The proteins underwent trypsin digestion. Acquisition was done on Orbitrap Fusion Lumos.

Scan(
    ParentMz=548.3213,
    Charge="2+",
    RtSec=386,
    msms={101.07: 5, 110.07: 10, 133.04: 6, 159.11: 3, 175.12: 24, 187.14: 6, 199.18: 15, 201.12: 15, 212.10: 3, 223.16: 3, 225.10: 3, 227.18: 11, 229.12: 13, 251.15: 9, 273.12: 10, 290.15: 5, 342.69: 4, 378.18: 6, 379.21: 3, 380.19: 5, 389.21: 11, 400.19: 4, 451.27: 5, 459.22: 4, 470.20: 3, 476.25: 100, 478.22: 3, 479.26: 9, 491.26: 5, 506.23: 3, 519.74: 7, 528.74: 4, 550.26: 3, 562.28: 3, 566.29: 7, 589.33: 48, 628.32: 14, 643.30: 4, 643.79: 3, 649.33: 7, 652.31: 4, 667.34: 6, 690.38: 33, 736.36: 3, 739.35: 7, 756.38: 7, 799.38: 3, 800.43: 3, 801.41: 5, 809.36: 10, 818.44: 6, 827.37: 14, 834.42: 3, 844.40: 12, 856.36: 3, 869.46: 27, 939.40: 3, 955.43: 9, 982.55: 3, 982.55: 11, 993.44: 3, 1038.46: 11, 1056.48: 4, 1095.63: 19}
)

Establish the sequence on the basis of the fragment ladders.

The 2+ precursor at m/z 548.3213 corresponds to a neutral mass of 1094.628 Da.

The y-ion series, read from the C-terminus, with a start of 19.018 (water plus a proton):
y 378.18: +359.16 = a stretch that the mass alone does not identify
y 491.26: +113.08 = L/I
y 628.32: +137.06 = H
y 756.38: +128.06 = Q
y 869.46: +113.08 = L/I
y 982.55: +113.09 = L/I
From the final y ion to the whole peptide (MH+): 113.09 = L/I

These steps get as far as LLLQHL[359.16 Da], leaving the gaps open. I and L are not distinguished.

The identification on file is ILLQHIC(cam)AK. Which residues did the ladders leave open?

359.16 = C(cam)AK (calculated 359.163)
Its calculated mass is 1094.627 Da, and the precursor gives 1094.628.

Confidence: 0.99
Matched peaks: 101.07: imm. Q; 110.07: imm. H; 133.04: imm. C(cam); 199.18: a2; 201.12: y2-17; 227.18: b2; 378.18: y3; 491.26: y4; 628.32: y5; 739.35: y6-17; 756.38: y6; 869.46: y7; 982.55: y8; 1095.63: parent